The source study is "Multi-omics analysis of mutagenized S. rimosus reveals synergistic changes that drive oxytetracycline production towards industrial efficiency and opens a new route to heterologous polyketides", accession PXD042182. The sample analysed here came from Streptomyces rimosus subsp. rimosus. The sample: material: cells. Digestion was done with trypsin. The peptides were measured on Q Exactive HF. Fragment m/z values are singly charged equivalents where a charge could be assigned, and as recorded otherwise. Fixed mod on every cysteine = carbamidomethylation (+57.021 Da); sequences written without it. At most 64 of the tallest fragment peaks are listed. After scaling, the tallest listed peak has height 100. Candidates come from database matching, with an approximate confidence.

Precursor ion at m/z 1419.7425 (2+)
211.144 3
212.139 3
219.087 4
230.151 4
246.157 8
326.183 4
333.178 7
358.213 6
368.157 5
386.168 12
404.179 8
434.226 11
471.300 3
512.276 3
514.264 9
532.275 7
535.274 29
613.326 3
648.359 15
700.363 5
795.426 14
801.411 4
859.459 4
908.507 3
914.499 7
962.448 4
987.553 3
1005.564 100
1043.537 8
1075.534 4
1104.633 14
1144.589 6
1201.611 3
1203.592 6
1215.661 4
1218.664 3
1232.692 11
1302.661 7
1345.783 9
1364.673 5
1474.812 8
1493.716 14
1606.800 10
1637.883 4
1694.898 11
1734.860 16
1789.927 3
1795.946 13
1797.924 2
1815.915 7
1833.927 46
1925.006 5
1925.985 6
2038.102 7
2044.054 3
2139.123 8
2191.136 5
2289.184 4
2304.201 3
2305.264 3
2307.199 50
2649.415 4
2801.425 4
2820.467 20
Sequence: STGGTKPATLETGYEIQVPLFITTGEK, probability 99%
Mods: none | Calculated monoisotopic mass: 2837.4699 Da | Mass error: +0.2 ppm | Intensity explained: 83% | Bond coverage: 19 of 26 | Source protein: Elongation factor P (efp, A0ABY3ZBT2) | Species: Streptomyces rimosus | Neutral mass: 2837.470 Da | Order not fixed by the main ion series: S1-T5, P7-A8, G25-K27
Labelled peaks:
211.144 3 PL internal
212.139 3 TK-H2O internal
219.087 4 none
230.151 4 TK internal
246.157 8 none
326.183 4 none
333.178 7 y3
358.213 6 PLF internal
368.157 5 none
386.168 12 b5-H2O
404.179 8 b5
434.226 11 y4
471.300 3 PLFI internal
512.276 3 PATLE internal
514.264 9 b6-H2O
532.275 7 b6
535.274 29 y5
613.326 3 none
648.359 15 y6
700.363 5 b8
795.426 14 y7
801.411 4 b9
859.459 4 none
908.507 3 y8
914.499 7 b10
962.448 4 none
987.553 3 y9-H2O
1005.564 100 y9
1043.537 8 b11
1075.534 4 none
1104.633 14 y10
1144.589 6 b12
1201.611 3 b13
1203.592 6 none
1215.661 4 y11-NH3
1218.664 3 none
1232.692 11 y11
1302.661 7 none
1345.783 9 y12
1364.673 5 b14
1474.812 8 y13
1493.716 14 b15
1606.800 10 b16
1637.883 4 y14
1694.898 11 y15
1734.860 16 b17
1789.927 3 none
1795.946 13 y16
1797.924 2 none
1815.915 7 b18-H2O
1833.927 46 b18
1925.006 5 y17
1925.985 6 none
2038.102 7 none
2044.054 3 b20
2139.123 8 y19
2191.136 5 b21
2289.184 4 none
2304.201 3 b22
2305.264 3 none
2307.199 50 y21
2649.415 4 none
2801.425 4 none
2820.467 20 none